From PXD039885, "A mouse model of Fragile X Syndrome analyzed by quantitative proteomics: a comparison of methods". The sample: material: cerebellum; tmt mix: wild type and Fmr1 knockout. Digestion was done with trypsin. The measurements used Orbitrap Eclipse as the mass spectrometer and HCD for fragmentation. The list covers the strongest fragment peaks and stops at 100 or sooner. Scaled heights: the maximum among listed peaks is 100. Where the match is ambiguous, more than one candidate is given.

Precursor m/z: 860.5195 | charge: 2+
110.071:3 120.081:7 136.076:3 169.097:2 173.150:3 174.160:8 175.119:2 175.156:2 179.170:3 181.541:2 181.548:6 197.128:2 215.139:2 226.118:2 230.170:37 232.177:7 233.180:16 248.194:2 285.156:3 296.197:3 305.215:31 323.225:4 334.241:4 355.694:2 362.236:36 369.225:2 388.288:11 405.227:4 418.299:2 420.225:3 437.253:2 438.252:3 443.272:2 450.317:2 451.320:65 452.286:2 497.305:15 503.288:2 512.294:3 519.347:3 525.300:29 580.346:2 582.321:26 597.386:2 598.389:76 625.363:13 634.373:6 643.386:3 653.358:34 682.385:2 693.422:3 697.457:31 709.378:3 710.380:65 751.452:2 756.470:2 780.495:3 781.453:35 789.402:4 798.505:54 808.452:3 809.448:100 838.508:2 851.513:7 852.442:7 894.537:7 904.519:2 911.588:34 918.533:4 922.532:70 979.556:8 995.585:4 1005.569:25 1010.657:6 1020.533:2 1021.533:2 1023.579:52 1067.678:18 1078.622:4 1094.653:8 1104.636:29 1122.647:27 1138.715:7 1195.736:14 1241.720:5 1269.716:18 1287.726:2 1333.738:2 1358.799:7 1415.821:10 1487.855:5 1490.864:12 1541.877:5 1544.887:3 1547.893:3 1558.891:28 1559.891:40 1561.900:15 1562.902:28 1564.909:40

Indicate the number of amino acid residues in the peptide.
11 residues in total.

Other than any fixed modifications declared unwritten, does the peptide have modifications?
Yes, record a TMTpro tag on the N-terminus and a TMTpro tag on K11.

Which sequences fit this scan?
* [TMTpro]-GYGAGVITVFK[TMTpro]	confident, 99%

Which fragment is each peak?
- imm. F, 120.081
- imm. Y, 136.076
- internal IT-H2O, 197.128
- internal IT, 215.139
- internal GAGV, 285.156
- intact tag, 305.215
- a1, 334.241
- b1, 362.236
- y1, 451.320
- a2, 497.305
- b2, 525.300
- b3, 582.321
- y2, 598.389
- a4, 625.363
- b4, 653.358
- a5, 682.385
- y3, 697.457
- b5, 710.380
- y4-H2O, 780.495
- a6, 781.453
- y4, 798.505
- b6, 809.448
- prec-H2O 2+, 851.513
- a7, 894.537
- b7-H2O, 904.519
- y5, 911.588
- b7, 922.532
- a8, 995.585
- b8-H2O, 1005.569
- y6, 1010.657
- b8, 1023.579
- y7, 1067.678
- a9, 1094.653
- b9-H2O, 1104.636
- b9, 1122.647
- y8, 1138.715
- y9, 1195.736
- a10, 1241.720
- b10, 1269.716
- y10, 1358.799

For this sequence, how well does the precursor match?
The m/z calculates to 860.5181, so the error is +1.6 ppm.

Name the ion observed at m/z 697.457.
The peak at m/z 697.457 is the ion y3, which here means the last 3 residues (VFK), charge 1+.

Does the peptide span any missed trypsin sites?
No missed cleavages.

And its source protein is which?
ADP-ribosylhydrolase ARH3 (Adprs, Q8CG72), residues 121 to 131.